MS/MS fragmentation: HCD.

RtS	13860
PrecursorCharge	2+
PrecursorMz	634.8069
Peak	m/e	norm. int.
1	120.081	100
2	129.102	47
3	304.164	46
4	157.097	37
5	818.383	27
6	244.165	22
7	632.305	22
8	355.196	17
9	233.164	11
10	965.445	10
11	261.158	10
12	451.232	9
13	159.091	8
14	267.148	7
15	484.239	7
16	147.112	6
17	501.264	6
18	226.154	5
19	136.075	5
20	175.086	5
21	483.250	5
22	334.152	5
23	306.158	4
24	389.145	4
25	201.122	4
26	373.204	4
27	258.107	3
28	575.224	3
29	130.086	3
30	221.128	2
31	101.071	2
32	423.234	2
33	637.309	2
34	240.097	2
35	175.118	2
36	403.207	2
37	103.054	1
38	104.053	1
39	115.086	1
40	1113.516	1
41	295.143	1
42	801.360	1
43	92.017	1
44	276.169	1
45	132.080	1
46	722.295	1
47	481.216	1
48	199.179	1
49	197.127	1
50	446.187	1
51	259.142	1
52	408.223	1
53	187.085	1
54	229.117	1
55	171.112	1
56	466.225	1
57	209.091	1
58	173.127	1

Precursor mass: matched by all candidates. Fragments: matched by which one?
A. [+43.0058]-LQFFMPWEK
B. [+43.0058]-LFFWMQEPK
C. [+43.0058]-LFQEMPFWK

Candidate B: [+43.0058]-LFFWMQEPK. The b and y ions that match come to 2 for A, 11 for B and 4 for C.

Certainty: 0.99
Fragment assignments:
101.071,imm. Q
104.053,imm. M
120.081,imm. F
129.102,a(1)
130.086,y(1)-NH3
147.112,y(1)
157.097,b(1)
159.091,imm. W
226.154,y(2)-H2O
240.097,internal QE-H2O
244.165,y(2)
258.107,internal QE
267.148,internal FF-CO
276.169,a(2)
295.143,internal FF
304.164,b(2)
306.158,internal FW-CO
334.152,internal FW
355.196,y(3)-H2O
373.204,y(3)
389.145,internal MQE
423.234,a(3)
446.187,internal WMQ
451.232,b(3)
483.250,y(4)-H2O
484.239,y(4)-NH3
501.264,y(4)
575.224,internal WMQE
632.305,y(5)
637.309,b(4)
801.360,y(6)-NH3
818.383,y(6)
965.445,y(7)